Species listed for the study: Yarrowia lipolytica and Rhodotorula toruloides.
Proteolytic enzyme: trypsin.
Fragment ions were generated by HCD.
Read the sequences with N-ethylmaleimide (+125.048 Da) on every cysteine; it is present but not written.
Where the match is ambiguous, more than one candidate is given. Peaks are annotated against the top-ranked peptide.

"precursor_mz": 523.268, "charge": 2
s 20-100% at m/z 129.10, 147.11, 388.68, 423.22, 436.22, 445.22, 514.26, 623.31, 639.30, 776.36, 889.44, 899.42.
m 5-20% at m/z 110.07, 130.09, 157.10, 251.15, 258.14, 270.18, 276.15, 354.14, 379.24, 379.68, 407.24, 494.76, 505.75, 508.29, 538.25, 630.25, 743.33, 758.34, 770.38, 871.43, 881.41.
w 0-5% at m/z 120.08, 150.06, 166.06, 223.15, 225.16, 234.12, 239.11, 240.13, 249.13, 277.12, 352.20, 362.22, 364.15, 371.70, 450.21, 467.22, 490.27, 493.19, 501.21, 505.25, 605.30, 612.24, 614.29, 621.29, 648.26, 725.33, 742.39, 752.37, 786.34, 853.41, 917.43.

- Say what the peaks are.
    147.11 y1 +K
  276.15 y2 +E
  423.22 y3 +F
  538.25 y4 +D
  639.30 y5 +T
  776.36 y6 +H
  388.68 y6++
  889.44 y7 +I
  445.22 y7++
  494.76 y8++ +V
  157.10 b2 +GV
  270.18 b3 +I
  407.24 b4 +H
  508.29 b5 +T
  623.31 b6 +D
  770.38 b7 +F
  899.42 b8 +E
  450.21 b8++
  130.09 y1-NH3
  258.14 y2-H2O
  621.29 y5-H2O
  758.34 y6-H2O
  379.68 y6-H2O++
  871.43 y7-H2O
  436.22 y7-H2O++
  490.27 b5-H2O
  605.30 b6-H2O
  752.37 b7-H2O
  881.41 b8-H2O
  129.10 a2
  379.24 a4
  742.39 a7
  514.26 precursor-H2O++
  223.15 internal IH-CO
  239.11 internal HT
  251.15 internal IH
  277.12 internal FE
  352.20 internal IHT
  354.14 internal HTD
  364.15 internal TDF
  467.22 internal IHTD
  493.19 internal TDFE
  501.21 internal HTDF
  110.07 immonium H
  120.08 immonium F

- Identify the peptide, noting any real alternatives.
  #1 GVIHTDFEK [0.99]